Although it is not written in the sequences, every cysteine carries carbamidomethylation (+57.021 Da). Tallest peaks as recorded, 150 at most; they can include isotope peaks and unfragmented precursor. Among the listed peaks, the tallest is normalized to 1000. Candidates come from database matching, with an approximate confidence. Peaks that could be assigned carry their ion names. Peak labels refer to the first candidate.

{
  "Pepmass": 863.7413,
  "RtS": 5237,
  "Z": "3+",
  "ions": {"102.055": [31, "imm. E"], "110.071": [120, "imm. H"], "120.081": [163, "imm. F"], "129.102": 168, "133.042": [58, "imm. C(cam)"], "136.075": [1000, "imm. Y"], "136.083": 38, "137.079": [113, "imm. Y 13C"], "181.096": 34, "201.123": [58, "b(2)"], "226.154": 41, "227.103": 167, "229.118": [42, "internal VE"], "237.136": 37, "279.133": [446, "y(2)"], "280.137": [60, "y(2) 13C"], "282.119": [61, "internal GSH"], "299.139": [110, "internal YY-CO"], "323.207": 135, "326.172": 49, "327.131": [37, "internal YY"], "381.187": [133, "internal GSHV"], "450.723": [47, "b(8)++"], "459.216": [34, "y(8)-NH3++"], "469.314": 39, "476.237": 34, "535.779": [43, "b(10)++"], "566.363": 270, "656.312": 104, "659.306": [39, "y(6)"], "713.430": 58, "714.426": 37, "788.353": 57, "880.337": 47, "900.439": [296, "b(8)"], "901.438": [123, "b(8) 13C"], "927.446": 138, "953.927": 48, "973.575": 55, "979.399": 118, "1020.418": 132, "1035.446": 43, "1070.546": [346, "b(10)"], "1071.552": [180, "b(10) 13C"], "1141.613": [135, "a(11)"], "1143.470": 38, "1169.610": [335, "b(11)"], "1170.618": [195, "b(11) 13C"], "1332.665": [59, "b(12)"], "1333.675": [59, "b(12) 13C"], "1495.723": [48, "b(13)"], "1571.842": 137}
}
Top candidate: ISRVEAEDLGVYYCFQGSHVPY
Match probability: 0.90
Formula: C117H169N29O36S
Error: +0.6 ppm
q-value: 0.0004
Peptide ends: one end was not made by the enzyme
Residues the ladder does not order: I1-S2, R3-D8, L9-G10, C14-Q16, G17-V20, P21-Y22

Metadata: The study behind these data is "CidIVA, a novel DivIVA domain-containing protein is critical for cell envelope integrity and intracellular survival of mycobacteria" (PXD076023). The sample: organism: Mycobacterium smegmatis; material: cell lysate immunoprecipitate; treatment: anti-FLAG pull-down; time: 12 h growth. The peptides result from digestion with trypsin. These are HCD spectra acquired on orbitrap.